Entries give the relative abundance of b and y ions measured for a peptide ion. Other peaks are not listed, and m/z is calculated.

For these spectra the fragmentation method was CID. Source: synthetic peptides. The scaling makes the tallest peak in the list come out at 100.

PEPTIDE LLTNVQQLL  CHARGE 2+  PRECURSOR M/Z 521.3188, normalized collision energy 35
pico m/z 928.546, int. 9 (y8)
pico m/z 910.536, int. 64 (b8)
pico m/z 815.462, int. 98 (y7)
pico m/z 797.452, int. 100 (b7)
pico m/z 714.414, int. 11 (y6)
pico m/z 669.393, int. 31 (b6)
pico m/z 600.372, int. 2 (y5)
pico m/z 541.334, int. 51 (b5)
pico m/z 501.303, int. 84 (y4)
pico m/z 442.266, int. 24 (b4)
pico m/z 373.245, int. 62 (y3)
pico m/z 245.186, int. 56 (y2)
pico m/z 227.175, int. 22 (b2)

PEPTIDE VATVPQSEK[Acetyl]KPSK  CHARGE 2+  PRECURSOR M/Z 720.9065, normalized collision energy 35
pico m/z 1270.700, int. 1 (y11)
pico m/z 1169.652, int. 2 (y10)
pico m/z 1110.615, int. 5 (b10)
pico m/z 1070.584, int. 100 (y9)
pico m/z 982.520, int. 1 (b9)
pico m/z 973.531, int. 2 (y8)
pico m/z 845.473, int. 6 (y7)
pico m/z 758.441, int. 2 (y6)
pico m/z 671.372, int. 4 (y12^2)
pico m/z 635.854, int. 12 (y11^2)
pico m/z 629.398, int. 4 (y5)
pico m/z 585.330, int. 9 (y10^2)
pico m/z 535.796, int. 49 (y9^2)
pico m/z 459.293, int. 2 (y4)
pico m/z 371.229, int. 2 (b4)
pico m/z 331.198, int. 6 (y3)
pico m/z 272.160, int. 4 (b3)

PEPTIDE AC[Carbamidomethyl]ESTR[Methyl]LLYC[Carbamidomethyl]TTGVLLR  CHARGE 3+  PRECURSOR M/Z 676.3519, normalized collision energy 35
pico m/z 1268.576, int. 2 (b10)
pico m/z 1195.650, int. 2 (y10)
pico m/z 1108.546, int. 15 (b9)
pico m/z 1082.566, int. 30 (y9)
pico m/z 945.482, int. 30 (b8)
pico m/z 926.968, int. 21 (b16^2)
pico m/z 919.503, int. 39 (y8)
pico m/z 898.490, int. 59 (y15^2)
pico m/z 870.426, int. 32 (b15^2)
pico m/z 833.969, int. 28 (y14^2)
pico m/z 832.398, int. 10 (b7)
pico m/z 813.884, int. 43 (b14^2)
pico m/z 790.453, int. 8 (y13^2)
pico m/z 764.350, int. 14 (b13^2)
pico m/z 759.472, int. 40 (y7)
pico m/z 739.929, int. 3 (y12^2)
pico m/z 735.839, int. 24 (b12^2)
pico m/z 719.314, int. 7 (b6)
pico m/z 685.316, int. 6 (b11^2)
pico m/z 658.425, int. 47 (y6)
pico m/z 654.871, int. 15 (y11^2)
pico m/z 634.792, int. 42 (b10^2)
pico m/z 598.329, int. 6 (y10^2)
pico m/z 557.377, int. 100 (y5)
pico m/z 554.776, int. 30 (b9^2)
pico m/z 549.197, int. 2 (b5)
pico m/z 541.787, int. 24 (y9^2)
pico m/z 500.355, int. 20 (y4)
pico m/z 473.245, int. 43 (b8^2)
pico m/z 460.255, int. 13 (y8^2)
pico m/z 448.150, int. 2 (b4)
pico m/z 416.703, int. 9 (b7^2)
pico m/z 401.287, int. 24 (y3)
pico m/z 380.240, int. 1 (y7^2)
pico m/z 361.118, int. 3 (b3)
pico m/z 360.161, int. 1 (b6^2)
pico m/z 288.203, int. 13 (y2)
pico m/z 232.075, int. 4 (b2)

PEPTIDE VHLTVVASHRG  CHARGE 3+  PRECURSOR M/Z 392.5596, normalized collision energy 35
pico m/z 725.405, int. 2 (y7)
pico m/z 720.440, int. 4 (b7)
pico m/z 649.403, int. 14 (b6)
pico m/z 626.337, int. 7 (y6)
pico m/z 550.335, int. 33 (b5)
pico m/z 538.802, int. 11 (y10^2)
pico m/z 527.268, int. 54 (y5)
pico m/z 472.769, int. 2 (b9^2)
pico m/z 470.272, int. 100 (y9^2)
pico m/z 456.231, int. 43 (y4)
pico m/z 451.266, int. 5 (b4)
pico m/z 413.730, int. 7 (y8^2)
pico m/z 404.240, int. 2 (b8^2)
pico m/z 369.199, int. 17 (y3)
pico m/z 363.206, int. 7 (y7^2)
pico m/z 360.724, int. 5 (b7^2)
pico m/z 350.219, int. 6 (b3)
pico m/z 325.205, int. 4 (b6^2)
pico m/z 313.672, int. 16 (y6^2)
pico m/z 275.671, int. 1 (b5^2)
pico m/z 264.138, int. 22 (y5^2)
pico m/z 237.135, int. 31 (b2)
pico m/z 232.140, int. 3 (y2)
pico m/z 228.619, int. 9 (y4^2)
pico m/z 185.103, int. 5 (y3^2)

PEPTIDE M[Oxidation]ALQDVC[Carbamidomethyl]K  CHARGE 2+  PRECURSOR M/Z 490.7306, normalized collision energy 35
pico m/z 834.348, int. 29 (b7)
pico m/z 833.419, int. 30 (y7)
pico m/z 762.381, int. 100 (y6)
pico m/z 674.318, int. 13 (b6)
pico m/z 649.297, int. 85 (y5)
pico m/z 575.249, int. 16 (b5)
pico m/z 521.239, int. 42 (y4)
pico m/z 460.222, int. 33 (b4)
pico m/z 406.212, int. 26 (y3)
pico m/z 381.694, int. 10 (y6^2)
pico m/z 332.164, int. 51 (b3)
pico m/z 325.152, int. 4 (y5^2)
pico m/z 307.143, int. 32 (y2)
pico m/z 261.123, int. 13 (y4^2)
pico m/z 219.080, int. 42 (b2)
pico m/z 147.113, int. 16 (y1)

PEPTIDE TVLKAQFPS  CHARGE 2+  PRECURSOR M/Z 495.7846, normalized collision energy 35
pico m/z 790.446, int. 100 (y7)
pico m/z 788.466, int. 58 (b7)
pico m/z 677.362, int. 15 (y6)
pico m/z 641.398, int. 26 (b6)
pico m/z 549.267, int. 4 (y5)
pico m/z 478.230, int. 25 (y4)
pico m/z 445.261, int. 2 (y8^2)
pico m/z 443.263, int. 23 (b8^2)
pico m/z 442.302, int. 4 (b4)
pico m/z 395.727, int. 6 (y7^2)
pico m/z 394.737, int. 2 (b7^2)
pico m/z 350.171, int. 25 (y3)
pico m/z 314.207, int. 6 (b3)
pico m/z 203.103, int. 36 (y2)
pico m/z 201.123, int. 34 (b2)

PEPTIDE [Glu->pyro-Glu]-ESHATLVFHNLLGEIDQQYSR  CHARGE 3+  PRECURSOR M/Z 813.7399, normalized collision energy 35
pico m/z 1435.718, int. 5 (y12)
pico m/z 1401.727, int. 2 (b13)
pico m/z 1344.706, int. 6 (b12)
pico m/z 1321.675, int. 11 (y11)
pico m/z 1231.622, int. 8 (b11)
pico m/z 1208.591, int. 30 (y10)
pico m/z 1164.590, int. 3 (y20^2)
pico m/z 1133.050, int. 9 (b20^2)
pico m/z 1121.074, int. 6 (y19^2)
pico m/z 1118.538, int. 7 (b10)
pico m/z 1095.506, int. 86 (y9)
pico m/z 1089.534, int. 21 (b19^2)
pico m/z 1052.545, int. 17 (y18^2)
pico m/z 1038.485, int. 20 (y8)
pico m/z 1017.026, int. 20 (y17^2)
pico m/z 1008.003, int. 18 (b18^2)
pico m/z 1004.495, int. 10 (b9)
pico m/z 966.502, int. 12 (y16^2)
pico m/z 943.973, int. 4 (b17^2)
pico m/z 909.442, int. 53 (y7)
pico m/z 879.944, int. 22 (b16^2)
pico m/z 867.436, int. 18 (b8)
pico m/z 860.426, int. 23 (y14^2)
pico m/z 822.431, int. 5 (b15^2)
pico m/z 796.358, int. 100 (y6)
pico m/z 786.892, int. 61 (y13^2)
pico m/z 765.889, int. 57 (b14^2)
pico m/z 720.367, int. 20 (b7)
pico m/z 718.362, int. 17 (y12^2)
pico m/z 701.367, int. 45 (b13^2)
pico m/z 681.331, int. 39 (y5)
pico m/z 672.857, int. 28 (b12^2)
pico m/z 661.341, int. 5 (y11^2)
pico m/z 621.299, int. 20 (b6)
pico m/z 616.315, int. 86 (b11^2)
pico m/z 604.799, int. 6 (y10^2)
pico m/z 559.773, int. 71 (b10^2)
pico m/z 553.273, int. 13 (y4)
pico m/z 548.257, int. 5 (y9^2)
pico m/z 508.215, int. 12 (b5)
pico m/z 502.751, int. 6 (b9^2)
pico m/z 455.225, int. 2 (y7^2)
pico m/z 434.222, int. 3 (b8^2)
pico m/z 425.214, int. 9 (y3)
pico m/z 407.167, int. 14 (b4)
pico m/z 360.687, int. 8 (b7^2)
pico m/z 341.169, int. 5 (y5^2)
pico m/z 336.130, int. 11 (b3)
pico m/z 311.153, int. 3 (b6^2)
pico m/z 277.140, int. 2 (y4^2)
pico m/z 262.151, int. 4 (y2)

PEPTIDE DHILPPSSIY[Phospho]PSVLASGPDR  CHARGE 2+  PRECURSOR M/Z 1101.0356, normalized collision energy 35
pico m/z 1835.894, int. 7 (y17)
pico m/z 1722.810, int. 100 (y16)
pico m/z 1670.819, int. 2 (b15)
pico m/z 1625.757, int. 12 (y15)
pico m/z 1599.782, int. 2 (b14)
pico m/z 1528.704, int. 18 (y14)
pico m/z 1486.698, int. 2 (b13)
pico m/z 1441.672, int. 6 (y13)
pico m/z 1354.640, int. 6 (y12)
pico m/z 1241.556, int. 12 (y11)
pico m/z 1203.545, int. 7 (b10)
pico m/z 1043.522, int. 20 (y19^2)
pico m/z 998.527, int. 27 (y10)
pico m/z 974.993, int. 4 (y18^2)
pico m/z 960.515, int. 5 (b9)
pico m/z 956.466, int. 2 (b18^2)
pico m/z 918.451, int. 13 (y17^2)
pico m/z 901.474, int. 2 (y9)
pico m/z 861.909, int. 95 (y16^2)
pico m/z 847.431, int. 3 (b8)
pico m/z 814.442, int. 1 (y8)
pico m/z 813.382, int. 6 (y15^2)
pico m/z 760.399, int. 2 (b7)
pico m/z 715.373, int. 6 (y7)
pico m/z 602.289, int. 5 (y6)
pico m/z 576.314, int. 2 (b5)
pico m/z 531.252, int. 5 (y5)
pico m/z 479.261, int. 30 (b4)
pico m/z 444.220, int. 3 (y4)
pico m/z 366.177, int. 29 (b3)

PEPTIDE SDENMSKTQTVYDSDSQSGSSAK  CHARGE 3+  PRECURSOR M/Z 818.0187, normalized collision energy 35
pico m/z 1384.605, int. 3 (b12)
pico m/z 1330.576, int. 3 (y13)
pico m/z 1231.507, int. 100 (y12)
pico m/z 1221.542, int. 42 (b11)
pico m/z 1153.472, int. 21 (b22^2)
pico m/z 1125.495, int. 6 (y21^2)
pico m/z 1122.473, int. 15 (b10)
pico m/z 1117.953, int. 8 (b21^2)
pico m/z 1074.437, int. 19 (b20^2)
pico m/z 1068.444, int. 85 (y11)
pico m/z 1060.974, int. 8 (y20^2)
pico m/z 1030.921, int. 6 (b19^2)
pico m/z 1021.425, int. 18 (b9)
pico m/z 1003.952, int. 8 (y19^2)
pico m/z 1002.410, int. 24 (b18^2)
pico m/z 958.894, int. 18 (b17^2)
pico m/z 953.417, int. 60 (y10)
pico m/z 938.432, int. 37 (y18^2)
pico m/z 894.916, int. 26 (y17^2)
pico m/z 893.367, int. 10 (b8)
pico m/z 866.385, int. 32 (y9)
pico m/z 851.349, int. 16 (b15^2)
pico m/z 793.836, int. 19 (b14^2)
pico m/z 792.319, int. 16 (b7)
pico m/z 780.345, int. 5 (y15^2)
pico m/z 751.358, int. 69 (y8)
pico m/z 750.320, int. 87 (b13^2)
pico m/z 716.315, int. 21 (y14^2)
pico m/z 692.806, int. 21 (b12^2)
pico m/z 665.792, int. 23 (y13^2)
pico m/z 664.224, int. 42 (b6)
pico m/z 616.257, int. 40 (y12^2)
pico m/z 611.274, int. 40 (b11^2)
pico m/z 577.192, int. 23 (b5)
pico m/z 561.740, int. 10 (b10^2)
pico m/z 536.267, int. 56 (y6)
pico m/z 534.726, int. 3 (y11^2)
pico m/z 511.216, int. 6 (b9^2)
pico m/z 477.212, int. 3 (y10^2)
pico m/z 449.235, int. 11 (y5)
pico m/z 447.187, int. 3 (b8^2)
pico m/z 446.152, int. 3 (b4)
pico m/z 392.214, int. 10 (y4)
pico m/z 305.182, int. 10 (y3)

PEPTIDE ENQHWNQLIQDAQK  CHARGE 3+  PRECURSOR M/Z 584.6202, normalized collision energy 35
pico m/z 1163.559, int. 1 (b9)
pico m/z 1050.475, int. 6 (b8)
pico m/z 943.521, int. 2 (y8)
pico m/z 937.391, int. 5 (b7)
pico m/z 815.462, int. 26 (y7)
pico m/z 811.905, int. 2 (y13^2)
pico m/z 809.333, int. 3 (b6)
pico m/z 803.374, int. 16 (b13^2)
pico m/z 754.884, int. 2 (y12^2)
pico m/z 739.345, int. 5 (b12^2)
pico m/z 703.826, int. 34 (b11^2)
pico m/z 702.378, int. 100 (y6)
pico m/z 695.290, int. 3 (b5)
pico m/z 690.855, int. 2 (y11^2)
pico m/z 646.313, int. 7 (b10^2)
pico m/z 622.325, int. 3 (y10^2)
pico m/z 589.294, int. 32 (y5)
pico m/z 529.285, int. 3 (y9^2)
pico m/z 525.741, int. 39 (b8^2)
pico m/z 509.210, int. 5 (b4)
pico m/z 472.264, int. 5 (y8^2)
pico m/z 469.199, int. 27 (b7^2)
pico m/z 461.235, int. 22 (y4)
pico m/z 408.235, int. 6 (y7^2)
pico m/z 405.170, int. 7 (b6^2)
pico m/z 351.693, int. 13 (y6^2)
pico m/z 346.208, int. 6 (y3)
pico m/z 295.151, int. 4 (y5^2)
pico m/z 275.171, int. 1 (y2)
pico m/z 244.093, int. 2 (b2)

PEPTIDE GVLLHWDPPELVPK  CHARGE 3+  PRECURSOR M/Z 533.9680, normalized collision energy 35
pico m/z 918.483, int. 2 (b8)
pico m/z 821.430, int. 34 (b7)
pico m/z 779.466, int. 19 (y7)
pico m/z 771.938, int. 4 (y13^2)
pico m/z 727.396, int. 1 (b13^2)
pico m/z 722.403, int. 100 (y12^2)
pico m/z 706.404, int. 1 (b6)
pico m/z 682.413, int. 20 (y6)
pico m/z 678.869, int. 5 (b12^2)
pico m/z 665.861, int. 30 (y11^2)
pico m/z 629.335, int. 5 (b11^2)
pico m/z 609.319, int. 10 (y10^2)
pico m/z 585.361, int. 3 (y5)
pico m/z 572.793, int. 3 (b10^2)
pico m/z 520.324, int. 5 (b5)
pico m/z 508.272, int. 6 (b9^2)
pico m/z 459.745, int. 16 (b8^2)
pico m/z 456.318, int. 5 (y4)
pico m/z 447.750, int. 2 (y8^2)
pico m/z 411.219, int. 15 (b7^2)
pico m/z 390.237, int. 73 (y7^2)
pico m/z 383.265, int. 2 (b4)
pico m/z 343.234, int. 1 (y3)
pico m/z 341.710, int. 7 (y6^2)
pico m/z 270.181, int. 4 (b3)
pico m/z 244.166, int. 3 (y2)
pico m/z 157.097, int. 2 (b2)

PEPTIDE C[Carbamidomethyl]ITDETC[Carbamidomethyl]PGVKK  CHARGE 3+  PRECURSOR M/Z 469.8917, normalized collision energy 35
pico m/z 789.429, int. 1 (y7)
pico m/z 720.287, int. 4 (b6)
pico m/z 688.381, int. 5 (y6)
pico m/z 631.281, int. 6 (b11^2)
pico m/z 624.319, int. 9 (y11^2)
pico m/z 619.239, int. 8 (b5)
pico m/z 567.777, int. 100 (y10^2)
pico m/z 528.350, int. 36 (y5)
pico m/z 490.197, int. 4 (b4)
pico m/z 459.739, int. 29 (y8^2)
pico m/z 431.298, int. 7 (y4)
pico m/z 395.218, int. 15 (y7^2)
pico m/z 375.170, int. 4 (b3)
pico m/z 374.276, int. 2 (y3)
pico m/z 344.694, int. 4 (y6^2)
pico m/z 275.208, int. 3 (y2)
pico m/z 274.122, int. 11 (b2)
pico m/z 264.679, int. 7 (y5^2)
pico m/z 187.642, int. 1 (y3^2)
pico m/z 147.113, int. 2 (y1)

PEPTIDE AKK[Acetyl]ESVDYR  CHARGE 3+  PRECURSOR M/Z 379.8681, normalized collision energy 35
pico m/z 685.388, int. 3 (b6)
pico m/z 639.310, int. 5 (y5)
pico m/z 586.320, int. 11 (b5)
pico m/z 552.278, int. 12 (y4)
pico m/z 533.780, int. 4 (y8^2)
pico m/z 499.287, int. 11 (b4)
pico m/z 469.733, int. 4 (y7^2)
pico m/z 453.209, int. 100 (y3)
pico m/z 400.711, int. 23 (b7^2)
pico m/z 370.245, int. 2 (b3)
pico m/z 343.198, int. 23 (b6^2)
pico m/z 338.182, int. 41 (y2)
pico m/z 320.158, int. 27 (y5^2)
pico m/z 293.663, int. 12 (b5^2)
pico m/z 276.642, int. 11 (y4^2)
pico m/z 250.147, int. 5 (b4^2)
pico m/z 227.108, int. 7 (y3^2)
pico m/z 200.139, int. 2 (b2)
pico m/z 175.119, int. 2 (y1)

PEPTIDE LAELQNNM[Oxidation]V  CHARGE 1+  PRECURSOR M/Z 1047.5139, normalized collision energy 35
pico m/z 934.430, int. 5 (y8)
pico m/z 930.435, int. 100 (b8)
pico m/z 863.393, int. 42 (y7)
pico m/z 783.400, int. 51 (b7)
pico m/z 734.350, int. 91 (y6)
pico m/z 669.357, int. 33 (b6)
pico m/z 621.266, int. 74 (y5)
pico m/z 555.314, int. 25 (b5)
pico m/z 493.208, int. 56 (y4)
pico m/z 427.255, int. 12 (b4)
pico m/z 379.165, int. 9 (y3)
pico m/z 314.171, int. 4 (b3)